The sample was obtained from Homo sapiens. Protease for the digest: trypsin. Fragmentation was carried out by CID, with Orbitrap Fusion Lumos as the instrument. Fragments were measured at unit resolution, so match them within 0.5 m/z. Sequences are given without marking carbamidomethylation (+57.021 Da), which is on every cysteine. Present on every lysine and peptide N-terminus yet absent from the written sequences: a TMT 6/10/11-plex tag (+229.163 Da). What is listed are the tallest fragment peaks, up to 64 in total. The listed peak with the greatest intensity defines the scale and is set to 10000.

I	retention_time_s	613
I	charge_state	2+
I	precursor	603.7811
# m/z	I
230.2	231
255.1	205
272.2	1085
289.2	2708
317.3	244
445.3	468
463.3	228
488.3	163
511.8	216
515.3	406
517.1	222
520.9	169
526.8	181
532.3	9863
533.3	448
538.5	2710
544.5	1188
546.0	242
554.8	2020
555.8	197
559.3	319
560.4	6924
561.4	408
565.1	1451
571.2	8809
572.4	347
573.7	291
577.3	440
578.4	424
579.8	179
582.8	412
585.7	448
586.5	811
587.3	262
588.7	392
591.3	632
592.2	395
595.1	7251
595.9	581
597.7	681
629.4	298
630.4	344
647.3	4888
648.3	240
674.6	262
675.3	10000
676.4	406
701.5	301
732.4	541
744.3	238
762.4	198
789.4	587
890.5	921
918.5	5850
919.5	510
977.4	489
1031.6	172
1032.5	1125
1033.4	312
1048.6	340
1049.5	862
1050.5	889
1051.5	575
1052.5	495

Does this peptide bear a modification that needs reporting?
No modifications to list.

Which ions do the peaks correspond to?
y2-NH3+ at 272.2 | y2+ at 289.2 | b1+ at 317.3 | b2+ at 445.3 | y5-NH3+ at 515.3 | y5+ at 532.3 | y5+ 13C at 533.3 | b3+ at 560.4 | b3+ 13C at 561.4 | precursor-H2O++ at 595.1 | y6-H2O+ at 629.4 | y6+ at 647.3 | y6+ 13C at 648.3 | b4+ at 675.3 | b4+ 13C at 676.4 | b5+ at 732.4 | y7-H2O+ at 744.3 | b6+ at 789.4 | y8+ at 890.5 | b7+ at 918.5 | b7+ 13C at 919.5 | b8+ at 1032.5 | b8+ 13C at 1033.4

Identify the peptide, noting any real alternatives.
SQDDGGENR (confident, 99%)

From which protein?
RNA-binding protein 10 (RBM10, P98175), residues 22 to 30.